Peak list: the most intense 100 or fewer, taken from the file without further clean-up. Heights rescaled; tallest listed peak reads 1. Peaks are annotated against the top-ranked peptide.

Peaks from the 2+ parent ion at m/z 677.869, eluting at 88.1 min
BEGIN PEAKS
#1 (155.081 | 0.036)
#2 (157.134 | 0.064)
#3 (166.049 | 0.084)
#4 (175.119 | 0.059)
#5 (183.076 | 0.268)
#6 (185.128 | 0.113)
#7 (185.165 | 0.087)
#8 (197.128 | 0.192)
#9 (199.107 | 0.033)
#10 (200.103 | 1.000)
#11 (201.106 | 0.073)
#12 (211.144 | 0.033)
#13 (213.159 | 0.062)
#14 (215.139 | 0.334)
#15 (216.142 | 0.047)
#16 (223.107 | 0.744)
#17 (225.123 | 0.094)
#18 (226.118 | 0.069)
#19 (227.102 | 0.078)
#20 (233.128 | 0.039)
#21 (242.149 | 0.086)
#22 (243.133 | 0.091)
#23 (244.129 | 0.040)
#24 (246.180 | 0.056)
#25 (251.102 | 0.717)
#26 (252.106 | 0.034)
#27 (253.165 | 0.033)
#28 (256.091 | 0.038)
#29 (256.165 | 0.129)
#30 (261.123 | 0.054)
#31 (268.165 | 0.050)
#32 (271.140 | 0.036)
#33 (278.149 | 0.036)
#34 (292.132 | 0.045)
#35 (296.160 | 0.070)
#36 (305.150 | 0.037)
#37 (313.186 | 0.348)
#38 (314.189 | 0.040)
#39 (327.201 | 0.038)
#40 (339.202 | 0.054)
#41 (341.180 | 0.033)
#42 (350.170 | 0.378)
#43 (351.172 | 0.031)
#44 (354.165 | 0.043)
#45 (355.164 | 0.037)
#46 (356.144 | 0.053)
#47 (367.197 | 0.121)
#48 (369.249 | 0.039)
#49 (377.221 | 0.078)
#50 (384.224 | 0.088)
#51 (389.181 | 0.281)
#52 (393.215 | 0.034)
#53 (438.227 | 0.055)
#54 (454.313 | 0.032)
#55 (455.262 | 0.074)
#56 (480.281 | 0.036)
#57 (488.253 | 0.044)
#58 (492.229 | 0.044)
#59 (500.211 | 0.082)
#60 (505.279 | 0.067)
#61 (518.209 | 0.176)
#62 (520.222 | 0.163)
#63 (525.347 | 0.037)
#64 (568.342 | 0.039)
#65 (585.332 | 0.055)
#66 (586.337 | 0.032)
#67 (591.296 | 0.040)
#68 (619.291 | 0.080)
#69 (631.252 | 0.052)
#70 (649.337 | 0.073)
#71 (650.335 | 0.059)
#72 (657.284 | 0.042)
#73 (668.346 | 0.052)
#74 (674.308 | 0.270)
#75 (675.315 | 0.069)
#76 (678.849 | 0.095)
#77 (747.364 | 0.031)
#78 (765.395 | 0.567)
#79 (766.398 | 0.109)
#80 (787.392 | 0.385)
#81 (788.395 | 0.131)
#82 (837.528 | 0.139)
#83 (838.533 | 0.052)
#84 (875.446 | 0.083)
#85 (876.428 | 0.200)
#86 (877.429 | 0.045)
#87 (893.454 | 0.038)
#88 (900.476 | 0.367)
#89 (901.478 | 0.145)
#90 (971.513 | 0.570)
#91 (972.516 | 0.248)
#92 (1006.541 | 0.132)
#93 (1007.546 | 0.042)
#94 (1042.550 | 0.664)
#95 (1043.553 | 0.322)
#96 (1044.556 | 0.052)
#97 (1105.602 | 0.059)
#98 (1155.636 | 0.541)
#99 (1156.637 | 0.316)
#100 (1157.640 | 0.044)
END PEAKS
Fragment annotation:
518.209: y5
674.308: y6 +R
787.392: y7 +L
900.476: y8 +L
971.513: y9 +A
1042.550: y10 +A
1155.636: y11 +L
200.103: b2 +AQ
313.186: b3 +L
384.224: b4 +A
455.262: b5 +A
568.342: b6 +L
837.528: b8 +LR
657.284: y6-NH3
183.076: b2-NH3
296.160: b3-NH3
367.197: b4-NH3
157.134: internal-LA-CO
185.128: internal-LA
199.107: internal-PE-CO
227.102: internal-PE
242.149: internal-QL
256.165: internal-LAA
356.144: internal-PEE
369.249: internal-LAAL
454.313: internal-ALLR
201.106: b2 13C
314.189: b3 13C
675.315: y6 13C
788.395: y7 13C
838.533: b8 13C
901.478: y8 13C
972.516: y9 13C
1043.553: y10 13C
1044.556: y10 13C2
1156.637: y11 13C
1157.640: y11 13C2
Top candidate: AQLAALLRPEEGS
How sure: secure, 99%
Backbone bonds with an ion: 7 of 12 | Taxon: Ruegeria pomeroyi | Observed mass: 1353.723 Da | Residues whose order the peaks leave open: A1-Q2, P9-S13
Likely co-fragmented peptide: SYVLQPYQMVK/2 at m/z 678.35, with y2 246.180, b2 251.102, b3 350.170, y3 377.221, y4 505.279, y5 668.346, y6 765.395, y7 893.454, y8 1006.541, y9 1105.602

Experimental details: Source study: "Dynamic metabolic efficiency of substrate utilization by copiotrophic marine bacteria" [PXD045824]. Species in the dataset: Alteromonas macleodii and Ruegeria pomeroyi DSS-3. Recorded for this sample: strain: DSS-3; material: cells; medium: acetate. The enzyme used for digestion was trypsin. Instrument used: Orbitrap Fusion.